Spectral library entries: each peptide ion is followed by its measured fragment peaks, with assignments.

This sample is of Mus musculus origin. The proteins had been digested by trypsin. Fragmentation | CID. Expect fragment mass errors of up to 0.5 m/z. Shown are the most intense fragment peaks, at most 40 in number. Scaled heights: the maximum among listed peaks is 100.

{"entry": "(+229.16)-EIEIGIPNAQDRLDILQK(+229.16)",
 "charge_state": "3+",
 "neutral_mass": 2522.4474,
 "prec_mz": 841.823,
 "Mz": [376.4, 557.9, 569.1, 601.3, 617.4, 626.4, 714.5, 730.3, 756.3, 771.4, 797.6, 799.4, 807.0, 809.6, 810.5, 812.0, 815.1, 815.8, 820.6, 821.8, 824.1, 824.7, 826.9, 828.6, 829.5, 830.7, 833.3, 835.9, 884.4, 897.7, 905.3, 906.1, 962.0, 1083.0, 1114.5, 1115.5, 1116.4, 1183.3, 1184.2, 1185.4],
 "rel_int": [3, 6, 4, 2, 3, 4, 3, 6, 4, 2, 3, 4, 4, 2, 3, 100, 3, 4, 31, 3, 3, 3, 7, 2, 4, 3, 16, 2, 5, 12, 4, 3, 4, 3, 12, 7, 3, 3, 5, 4],
 "ion": ["", "", "", "b3", "y3", "", "", "y4", "", "b5", "", "", "", "", "", "y12-NH3 2+ or y12-H2O 2+", "", "", "y12 2+", "", "", "", "", "", "", "", "", "", "b6", "b14 2+", "y14 2+", "", "y15 2+", "y17 2+", "y7", "y7 iso1", "", "", "", ""]}
Certainty: 99%

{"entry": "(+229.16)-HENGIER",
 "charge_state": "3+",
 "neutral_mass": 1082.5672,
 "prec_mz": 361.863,
 "Mz": [175.1, 248.7, 257.2, 272.2, 277.3, 288.4, 291.8, 301.6, 304.1, 305.8, 310.3, 312.6, 316.2, 320.1, 324.1, 326.4, 329.3, 330.2, 334.3, 335.7, 339.1, 340.4, 344.3, 346.1, 347.2, 350.3, 351.5, 352.5, 353.3, 354.4, 356.2, 357.4, 367.3, 368.3, 376.7, 417.2, 455.2, 474.2, 542.2, 588.2],
 "rel_int": [4, 4, 3, 2, 3, 2, 3, 2, 9, 13, 6, 3, 3, 4, 6, 11, 10, 2, 11, 2, 3, 45, 16, 5, 2, 10, 2, 2, 90, 3, 100, 6, 9, 5, 4, 5, 4, 9, 3, 3],
 "ion": ["y1", "", "", "", "", "", "", "", "y2", "b3 2+", "", "", "", "", "", "", "", "", "b4 2+", "", "", "", "", "", "", "y6-H2O 2+", "", "", "", "", "parent-H2O 3+", "", "b1", "", "", "y3", "b6 2+", "y4", "", ""]}
Certainty: 99%

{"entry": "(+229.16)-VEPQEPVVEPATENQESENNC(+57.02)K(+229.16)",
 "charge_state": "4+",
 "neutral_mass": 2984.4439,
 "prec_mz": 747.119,
 "Mz": [376.3, 406.8, 425.2, 505.0, 536.2, 554.2, 555.1, 578.0, 578.7, 584.2, 619.0, 660.1, 676.7, 683.4, 714.7, 715.6, 719.6, 720.8, 725.3, 725.9, 726.6, 727.5, 735.2, 736.3, 738.3, 739.0, 741.0, 812.3, 813.3, 867.0, 875.7, 882.6, 932.2, 940.1, 980.8, 989.6, 1008.3, 1009.5, 1087.6, 1236.6],
 "rel_int": [14, 6, 9, 24, 7, 30, 13, 7, 9, 15, 39, 10, 9, 8, 6, 6, 26, 9, 23, 16, 5, 7, 6, 7, 12, 8, 5, 39, 11, 28, 100, 6, 9, 27, 6, 23, 12, 6, 13, 11],
 "ion": ["y1", "b5 2+", "", "", "y2", "b8 2+", "", "", "", "", "b9 2+ or y8 2+", "", "", "b4", "", "", "", "", "", "", "", "", "", "", "", "", "y10 2+", "b5", "b5 iso1", "", "y13 2+", "", "", "y14 2+", "", "y15 2+", "b7", "b7 iso1", "y17 2+", "b9"]}
Certainty: 99%